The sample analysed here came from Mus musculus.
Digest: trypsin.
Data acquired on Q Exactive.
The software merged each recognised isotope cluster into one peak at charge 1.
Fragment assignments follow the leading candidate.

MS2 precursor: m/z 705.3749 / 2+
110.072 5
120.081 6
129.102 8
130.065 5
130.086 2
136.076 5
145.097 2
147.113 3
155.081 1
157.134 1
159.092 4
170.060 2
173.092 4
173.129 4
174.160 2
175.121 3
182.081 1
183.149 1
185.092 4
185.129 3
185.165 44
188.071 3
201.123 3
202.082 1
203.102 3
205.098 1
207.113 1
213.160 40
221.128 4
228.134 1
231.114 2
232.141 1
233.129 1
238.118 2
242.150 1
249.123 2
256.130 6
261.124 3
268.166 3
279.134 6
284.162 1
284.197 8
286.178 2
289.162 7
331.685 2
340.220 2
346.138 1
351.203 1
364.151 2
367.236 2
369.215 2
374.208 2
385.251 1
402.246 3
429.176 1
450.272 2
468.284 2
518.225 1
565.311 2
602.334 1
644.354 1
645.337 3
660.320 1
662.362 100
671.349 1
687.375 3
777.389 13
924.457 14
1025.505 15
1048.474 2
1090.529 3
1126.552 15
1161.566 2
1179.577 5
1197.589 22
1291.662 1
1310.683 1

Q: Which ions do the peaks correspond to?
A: 120.08 imm F, 136.08 imm Y, 145.10 internal AT-CO, 155.08 internal AT-H2O, 157.13 internal LA-CO, 173.09 internal AT, 175.12 y1, 185.09 internal TT-H2O, 185.13 internal LA, 185.17 a2, 203.10 internal TT, 213.16 b2, 221.13 internal TF-CO, 228.13 internal LGG, 231.11 internal TF-H2O, 232.14 y2, 233.13 internal PY-CO, 249.12 internal TF, 261.12 internal PY, 268.17 internal LAT-H2O, 284.20 b3, 286.18 internal LAT, 289.16 y3, 331.69 y6++, 346.14 internal TFD-H2O, 364.15 internal TFD, 367.24 b4-H2O, 374.21 internal PYL, 402.25 y4, 468.28 b5-H2O, 565.31 y5, 645.34 y6-NH3, 662.36 y6, 777.39 y7, 924.46 y8, 1025.51 y9, 1126.55 y10, 1179.58 y11-H2O, 1197.59 y11, 1310.68 y12

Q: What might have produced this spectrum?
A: VLATTFDPYLGGR
P(correct): 0.99
Lower-ranked matches: none in contention